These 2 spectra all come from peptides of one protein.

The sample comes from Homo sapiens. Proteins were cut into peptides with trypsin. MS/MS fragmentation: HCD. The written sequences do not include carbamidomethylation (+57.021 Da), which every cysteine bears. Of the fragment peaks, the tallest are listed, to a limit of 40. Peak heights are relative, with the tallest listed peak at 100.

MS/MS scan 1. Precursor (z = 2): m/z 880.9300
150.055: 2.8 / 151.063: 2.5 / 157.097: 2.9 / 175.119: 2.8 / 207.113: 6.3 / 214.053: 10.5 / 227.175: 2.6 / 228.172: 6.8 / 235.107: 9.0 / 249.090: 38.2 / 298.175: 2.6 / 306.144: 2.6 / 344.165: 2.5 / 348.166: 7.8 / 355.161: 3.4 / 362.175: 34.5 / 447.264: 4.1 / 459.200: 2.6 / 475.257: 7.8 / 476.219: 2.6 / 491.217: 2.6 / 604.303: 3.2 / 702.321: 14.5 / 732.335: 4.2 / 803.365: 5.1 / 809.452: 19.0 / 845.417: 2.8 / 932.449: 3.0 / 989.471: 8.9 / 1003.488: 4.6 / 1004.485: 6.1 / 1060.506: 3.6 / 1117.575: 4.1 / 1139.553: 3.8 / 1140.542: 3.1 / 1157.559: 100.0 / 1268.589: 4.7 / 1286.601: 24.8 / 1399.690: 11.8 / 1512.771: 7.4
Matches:
  TM[Oxidation]LLQ[Deamidated]PAGSLGSYSYR [secure, 99%]
Fragment ions:
y1: 175.119
internal LL: 227.175
b2: 249.090
b3-CH4SO: 298.175
b3-H2O: 344.165
internal Q[Deamidated]PAG: 355.161
b3: 362.175
a4: 447.264
b4: 475.257
b5: 604.303
y6: 732.335
y7: 845.417
y8: 932.449
y9: 989.471
y10: 1060.506
y11-H2O: 1139.553
y11-NH3: 1140.542
y11: 1157.559
y12-H2O: 1268.589
y12: 1286.601
y13: 1399.690
y14: 1512.771

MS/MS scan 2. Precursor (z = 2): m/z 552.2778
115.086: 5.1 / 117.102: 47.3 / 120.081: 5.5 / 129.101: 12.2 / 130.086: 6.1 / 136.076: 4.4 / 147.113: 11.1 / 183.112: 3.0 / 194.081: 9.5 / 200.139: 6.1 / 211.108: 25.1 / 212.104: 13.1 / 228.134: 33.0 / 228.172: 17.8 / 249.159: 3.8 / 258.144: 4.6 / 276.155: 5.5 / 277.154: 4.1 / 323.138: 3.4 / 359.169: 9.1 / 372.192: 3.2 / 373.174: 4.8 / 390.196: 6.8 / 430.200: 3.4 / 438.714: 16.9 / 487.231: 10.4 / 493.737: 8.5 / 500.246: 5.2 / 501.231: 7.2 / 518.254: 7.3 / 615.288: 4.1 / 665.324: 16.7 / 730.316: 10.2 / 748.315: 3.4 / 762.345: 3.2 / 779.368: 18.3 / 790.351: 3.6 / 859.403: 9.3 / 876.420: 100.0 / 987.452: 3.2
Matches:
  VQPNFQQDK [secure, 99%]
Fragment ions:
imm F: 120.081
y1-H2O: 129.101
y1-NH3: 130.086
y1: 147.113
a2: 200.139
b2-NH3: 211.108
internal PN: 212.104
b2: 228.134
internal PNF: 359.169
y3-NH3: 373.174
y3: 390.196
y7-NH3++: 430.200
y7++: 438.714
internal QPNF: 487.231
y8-H2O++: 493.737
y4-H2O: 500.246
y4-NH3: 501.231
y4: 518.254
internal PNFQQ: 615.288
y5: 665.324
internal PNFQQD: 730.316
y6-NH3: 762.345
y6: 779.368
y7: 876.420
y8-NH3: 987.452

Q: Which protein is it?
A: Prostaglandin-H2 D-isomerase (PTGDS, P41222).

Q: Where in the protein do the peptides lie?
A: VQPNFQQDK (30-38), TMLLQPAGSLGSYSYR (93-108).

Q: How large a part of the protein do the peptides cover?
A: Sequence coverage is 13% (25 of 190 residues).